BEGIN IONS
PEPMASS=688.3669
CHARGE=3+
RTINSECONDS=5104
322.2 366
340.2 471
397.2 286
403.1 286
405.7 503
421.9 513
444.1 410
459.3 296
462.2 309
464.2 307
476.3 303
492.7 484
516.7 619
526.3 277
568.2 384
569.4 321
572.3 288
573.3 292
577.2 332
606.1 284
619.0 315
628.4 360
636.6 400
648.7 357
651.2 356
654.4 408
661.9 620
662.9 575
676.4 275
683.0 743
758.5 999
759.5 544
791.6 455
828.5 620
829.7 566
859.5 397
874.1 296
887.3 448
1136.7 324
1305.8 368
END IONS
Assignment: GLRSELTAVSQYWLHFR (probable, 90%)
Modifications: none
Share of listed intensity explained: 28%
Cleavages seen: 6 of 16
From protein: Bacterioferritin (bfr, A0A1S1P7U4)
Taxon: Methylorubrum extorquens
Ions assigned: 322.2: y2 | 397.2: b4-NH3 | 459.3: y3 | 464.2: b9 2+ | 526.3: b5-NH3 | 572.3: y4 | 758.5: y5 | 759.5: y5 iso1 | 828.5: b8 | 1136.7: y8 | 1305.8: b12

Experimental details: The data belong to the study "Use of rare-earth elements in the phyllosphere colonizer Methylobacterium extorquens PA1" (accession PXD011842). Sample from Methylorubrum extorquens PA1. The sample: strain: PA1; material: bacterial cells; setting: in planta (Arabidopsis thaliana phyllosphere). The protein sample was treated with trypsin for digestion. Acquisition: HCD on Orbitrap Fusion. MS2 resolution: low (0.5 m/z tolerance).